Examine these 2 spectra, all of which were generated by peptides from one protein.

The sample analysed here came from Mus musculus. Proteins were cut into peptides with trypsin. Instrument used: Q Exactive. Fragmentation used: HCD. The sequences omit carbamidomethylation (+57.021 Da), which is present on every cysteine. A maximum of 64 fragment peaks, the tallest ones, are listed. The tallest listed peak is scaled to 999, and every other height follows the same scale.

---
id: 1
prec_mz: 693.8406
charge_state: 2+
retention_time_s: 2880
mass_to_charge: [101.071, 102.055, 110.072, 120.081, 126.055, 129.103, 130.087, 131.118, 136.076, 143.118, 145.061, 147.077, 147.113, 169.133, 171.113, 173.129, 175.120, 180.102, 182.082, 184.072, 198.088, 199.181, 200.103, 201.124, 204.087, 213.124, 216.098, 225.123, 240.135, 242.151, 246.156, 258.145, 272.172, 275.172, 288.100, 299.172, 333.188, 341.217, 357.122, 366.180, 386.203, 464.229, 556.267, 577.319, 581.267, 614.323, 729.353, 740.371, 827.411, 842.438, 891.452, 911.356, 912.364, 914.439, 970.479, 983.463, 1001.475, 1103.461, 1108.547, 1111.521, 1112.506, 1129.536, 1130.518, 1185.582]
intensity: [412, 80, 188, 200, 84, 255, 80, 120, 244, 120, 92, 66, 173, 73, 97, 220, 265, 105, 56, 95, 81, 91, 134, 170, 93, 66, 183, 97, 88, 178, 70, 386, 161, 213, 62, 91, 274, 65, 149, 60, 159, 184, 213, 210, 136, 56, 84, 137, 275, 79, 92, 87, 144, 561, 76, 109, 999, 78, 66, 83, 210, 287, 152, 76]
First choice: SGLQSSSYLMSAR
How sure: 0.99
Fragment matches: 1001.475 y9; 914.439 y8; 101.071 Imm-Q; 258.145 b3; 1129.536 y10; 827.411 y7; 333.188 y3; 175.120 y1; 136.076 Imm-Y; 556.267 y10-18^2+; 577.319 y5; 1112.506 y10-17; 464.229 y4; 216.098 int(QS); 242.151 int(LQ); 386.203 b4; 740.371 y6; 143.118 int(GL-28); 983.463 y9-18; 171.113 int(GL); 145.061 b2; 299.172 int(GLQ); 240.135 b3-18; 1111.521 y10-18; 198.088 int(QS-18); 246.156 y2

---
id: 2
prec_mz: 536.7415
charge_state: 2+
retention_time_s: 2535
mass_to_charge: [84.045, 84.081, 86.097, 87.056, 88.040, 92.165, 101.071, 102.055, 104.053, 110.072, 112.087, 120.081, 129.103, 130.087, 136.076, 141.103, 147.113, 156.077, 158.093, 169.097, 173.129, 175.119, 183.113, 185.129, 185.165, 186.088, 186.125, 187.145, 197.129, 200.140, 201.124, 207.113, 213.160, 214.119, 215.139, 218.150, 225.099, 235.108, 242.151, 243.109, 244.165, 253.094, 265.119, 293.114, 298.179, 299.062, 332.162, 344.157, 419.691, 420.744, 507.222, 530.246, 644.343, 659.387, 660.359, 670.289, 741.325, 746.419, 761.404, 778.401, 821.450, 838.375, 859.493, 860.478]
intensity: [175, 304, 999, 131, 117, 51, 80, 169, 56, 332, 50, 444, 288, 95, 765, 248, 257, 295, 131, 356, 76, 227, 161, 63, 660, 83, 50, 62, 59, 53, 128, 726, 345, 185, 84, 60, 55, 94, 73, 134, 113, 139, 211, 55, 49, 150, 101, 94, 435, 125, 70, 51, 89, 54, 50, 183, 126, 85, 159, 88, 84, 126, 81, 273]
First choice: SFPAYYTSH
How sure: 0.99
Fragment matches: 136.076 Imm-Y; 207.113 a2; 120.081 Imm-F; 419.691 y7^2+; 110.072 Imm-H; 156.077 y1; 670.289 y5; 243.109 y2; 741.325 y6; 838.375 y7; 332.162 b3; 235.108 b2; 344.157 y3; 507.222 y4; 225.099 y2-18

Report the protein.
Neurofilament light polypeptide (Nefl, P08551).

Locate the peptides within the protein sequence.
SGLQSSSYLMSAR (426-438), SFPAYYTSH (439-447).

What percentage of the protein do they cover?
Coverage by residue: 22 of 543 (4%).